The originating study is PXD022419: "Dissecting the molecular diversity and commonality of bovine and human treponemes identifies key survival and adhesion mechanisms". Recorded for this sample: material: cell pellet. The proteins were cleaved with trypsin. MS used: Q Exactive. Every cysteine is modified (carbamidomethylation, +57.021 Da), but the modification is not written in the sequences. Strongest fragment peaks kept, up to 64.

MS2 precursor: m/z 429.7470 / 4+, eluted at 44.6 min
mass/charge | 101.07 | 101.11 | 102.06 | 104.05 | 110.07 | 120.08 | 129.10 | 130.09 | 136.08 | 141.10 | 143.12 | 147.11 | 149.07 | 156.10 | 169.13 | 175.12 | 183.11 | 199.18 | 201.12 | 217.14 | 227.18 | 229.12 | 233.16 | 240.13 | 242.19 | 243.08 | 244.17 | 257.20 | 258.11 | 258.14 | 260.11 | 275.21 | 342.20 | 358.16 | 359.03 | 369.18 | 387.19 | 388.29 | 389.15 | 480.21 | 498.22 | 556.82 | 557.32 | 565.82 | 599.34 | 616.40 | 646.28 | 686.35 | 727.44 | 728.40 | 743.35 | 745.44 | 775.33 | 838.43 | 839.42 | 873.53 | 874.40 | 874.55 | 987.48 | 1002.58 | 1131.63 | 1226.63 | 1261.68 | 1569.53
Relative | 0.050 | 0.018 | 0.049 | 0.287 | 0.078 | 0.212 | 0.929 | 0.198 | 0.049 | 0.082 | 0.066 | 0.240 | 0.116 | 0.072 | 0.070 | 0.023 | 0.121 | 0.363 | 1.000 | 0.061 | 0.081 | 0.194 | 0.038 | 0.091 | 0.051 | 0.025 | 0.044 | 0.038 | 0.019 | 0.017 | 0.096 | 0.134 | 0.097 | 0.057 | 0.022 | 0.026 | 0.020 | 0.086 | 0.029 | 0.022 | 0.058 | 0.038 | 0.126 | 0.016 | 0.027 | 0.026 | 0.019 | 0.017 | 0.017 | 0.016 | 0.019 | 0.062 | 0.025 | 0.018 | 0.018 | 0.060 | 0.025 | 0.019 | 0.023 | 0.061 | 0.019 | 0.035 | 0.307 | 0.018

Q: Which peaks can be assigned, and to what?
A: y(1)-H2O at 129.10 | a(2) at 199.18 | y(10) at 1261.68 | imm(M) at 104.05 | y(1) at 147.11 | y(1)-NH3 at 130.09 | y(2) at 275.21 | y(9)-NH3²⁺ at 557.32 | b(3) at 342.20 | y(3) at 388.29 | b(2) at 227.18 | y(6) at 745.44 | y(8) at 1002.58 | y(7) at 873.53 | internal-EEV at 358.16 | imm(Q) at 101.07 | imm(E) at 102.06 | y(9)-H2O²⁺ at 556.82 | y(2)-H2O at 257.20 | internal-MQE at 389.15 | internal-EKE-H2O at 369.18 | y(5) at 616.40 | internal-EKE at 387.19 | imm(K) at 101.11 | y(6)-H2O at 727.44 | y(9)²⁺ at 565.82

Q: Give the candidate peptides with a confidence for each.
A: {"LLDIMQEKEEVLKK": "99%"}

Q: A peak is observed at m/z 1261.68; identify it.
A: m/z 1261.68 is y(10): the last 10 residues (MQEKEEVLKK), charge 1+.

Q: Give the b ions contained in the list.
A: b2 and b3.